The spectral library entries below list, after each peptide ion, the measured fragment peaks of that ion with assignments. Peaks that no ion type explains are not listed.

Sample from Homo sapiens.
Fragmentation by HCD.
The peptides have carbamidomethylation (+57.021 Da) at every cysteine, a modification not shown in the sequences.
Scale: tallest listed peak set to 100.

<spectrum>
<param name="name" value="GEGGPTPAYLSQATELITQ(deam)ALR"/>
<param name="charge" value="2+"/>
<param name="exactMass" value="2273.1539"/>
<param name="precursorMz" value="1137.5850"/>
<mz_values>1775.954 1607.863 1444.806 1331.719 1244.689 1129.083 1128.583 1116.627 1044.558 1030.486 987.530 943.447 925.441 888.480 830.369 815.500 812.359 702.415 667.304 649.294 589.332 499.215 488.284 481.203 359.240 332.161 288.203 175.119</mz_values>
<intensity_values>50 26 41 83 25 25 14 47 12 9 12 34 23 19 28 41 26 40 23 27 100 49 20 49 50 11 16 25</intensity_values>
<label>"y16" "y14" "y13" "y12" "y11" "precursor-18^2 isotope" "precursor-18^2" "y10" "y20^2" "b11" "y18^2" "b10" "b10-18" "y16^2" "b9" "y7" "b9-18" "y6" "b8" "b8-18" "y5" "b6" "y4" "b6-18" "y3" "int. PAY" "y2" "y1"</label>
</spectrum>
Probability: 99%

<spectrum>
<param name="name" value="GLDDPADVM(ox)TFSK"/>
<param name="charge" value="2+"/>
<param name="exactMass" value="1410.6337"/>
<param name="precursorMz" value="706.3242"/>
<mz_values>1241.533 1126.506 1011.482 947.484 914.425 843.395 728.359 629.300 506.246 482.261 401.168 286.141 234.145 231.062 229.118 213.087 201.123 171.113 147.113 143.118 130.086 129.102 120.081</mz_values>
<intensity_values>14 18 68 25 19 15 19 16 69 15 20 33 14 15 17 14 22 78 66 100 41 48 50</intensity_values>
<label>"y11" "y10" "y9" "y9-64" "y8" "y7" "y6" "y5" "y9^2" "y4" "b4" "b3" "y2" "int. DD" "int. LD" "int. DP" "int. LD-28" "b2" "y1" "a2" "y1-17" "y1-18" "imm. F"</label>
</spectrum>
Probability: 99%